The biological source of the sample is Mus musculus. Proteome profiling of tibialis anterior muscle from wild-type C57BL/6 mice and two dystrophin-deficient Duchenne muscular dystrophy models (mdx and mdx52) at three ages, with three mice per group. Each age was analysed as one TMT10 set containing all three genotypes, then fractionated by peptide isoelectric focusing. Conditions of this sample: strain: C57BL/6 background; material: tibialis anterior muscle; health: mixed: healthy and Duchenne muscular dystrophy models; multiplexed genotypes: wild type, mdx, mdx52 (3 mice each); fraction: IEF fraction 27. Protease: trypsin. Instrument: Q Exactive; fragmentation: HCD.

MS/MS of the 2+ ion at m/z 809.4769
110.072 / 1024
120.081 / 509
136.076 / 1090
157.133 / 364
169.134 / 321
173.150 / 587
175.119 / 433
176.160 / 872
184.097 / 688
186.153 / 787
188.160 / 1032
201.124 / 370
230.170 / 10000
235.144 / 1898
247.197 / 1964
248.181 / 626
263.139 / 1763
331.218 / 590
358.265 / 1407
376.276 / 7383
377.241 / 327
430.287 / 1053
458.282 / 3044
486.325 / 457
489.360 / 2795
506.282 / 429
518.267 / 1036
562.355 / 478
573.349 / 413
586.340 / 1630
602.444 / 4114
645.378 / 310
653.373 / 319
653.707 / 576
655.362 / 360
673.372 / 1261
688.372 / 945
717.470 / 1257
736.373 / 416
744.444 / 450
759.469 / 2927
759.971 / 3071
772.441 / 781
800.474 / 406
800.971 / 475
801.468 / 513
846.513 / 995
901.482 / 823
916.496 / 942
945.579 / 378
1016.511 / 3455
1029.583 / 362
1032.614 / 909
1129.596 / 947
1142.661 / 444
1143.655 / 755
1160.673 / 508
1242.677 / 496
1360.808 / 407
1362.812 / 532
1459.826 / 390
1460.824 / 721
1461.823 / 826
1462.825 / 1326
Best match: (+229.16)-K(+100.02)QSVEDILK(+229.16) 0.90
Modifications: a TMT 6/10/11-plex tag on the N-terminus, succinylation on K1 and a TMT 6/10/11-plex tag on K9
Chemical formula: C66[13C]8H126N14[15N]2O23
Monoisotopic mass: 1616.9391 Da
Precursor mass error: +0.1 ppm
Matched intensity: 60%
Backbone bonds with an ion: 8 of 8
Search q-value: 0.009
Species: Mus musculus
Neutral mass: 1616.939 Da
Order taken from the database: none
Fragment assignments:
110.072 / 1024 n/a
120.081 / 509 n/a
136.076 / 1090 n/a
157.133 / 364 n/a
169.134 / 321 n/a
173.150 / 587 n/a
175.119 / 433 n/a
176.160 / 872 n/a
184.097 / 688 n/a
186.153 / 787 n/a
188.160 / 1032 n/a
201.124 / 370 n/a
230.170 / 10000 whole tag
235.144 / 1898 n/a
247.197 / 1964 n/a
248.181 / 626 n/a
263.139 / 1763 n/a
331.218 / 590 n/a
358.265 / 1407 y(1)-H2O
376.276 / 7383 y(1)
377.241 / 327 n/a
430.287 / 1053 a(1)
458.282 / 3044 b(1)
486.325 / 457 n/a
489.360 / 2795 y(2)
506.282 / 429 n/a
518.267 / 1036 n/a
562.355 / 478 n/a
573.349 / 413 n/a
586.340 / 1630 b(2)
602.444 / 4114 y(3)
645.378 / 310 a(3)
653.373 / 319 n/a
653.707 / 576 n/a
655.362 / 360 b(3)-H2O
673.372 / 1261 b(3)
688.372 / 945 n/a
717.470 / 1257 y(4)
736.373 / 416 n/a
744.444 / 450 a(4)
759.469 / 2927 n/a
759.971 / 3071 n/a
772.441 / 781 b(4)
800.474 / 406 p-H2O(2+)
800.971 / 475 p-NH3(2+)
801.468 / 513 p-NH3(2+)+i
846.513 / 995 y(5)
901.482 / 823 b(5)
916.496 / 942 n/a
945.579 / 378 y(6)
1016.511 / 3455 b(6)
1029.583 / 362 n/a
1032.614 / 909 y(7)
1129.596 / 947 b(7)
1142.661 / 444 y(8)-H2O
1143.655 / 755 y(8)-NH3
1160.673 / 508 y(8)
1242.677 / 496 b(8)
1360.808 / 407 n/a
1362.812 / 532 n/a
1459.826 / 390 n/a
1460.824 / 721 n/a
1461.823 / 826 n/a
1462.825 / 1326 n/a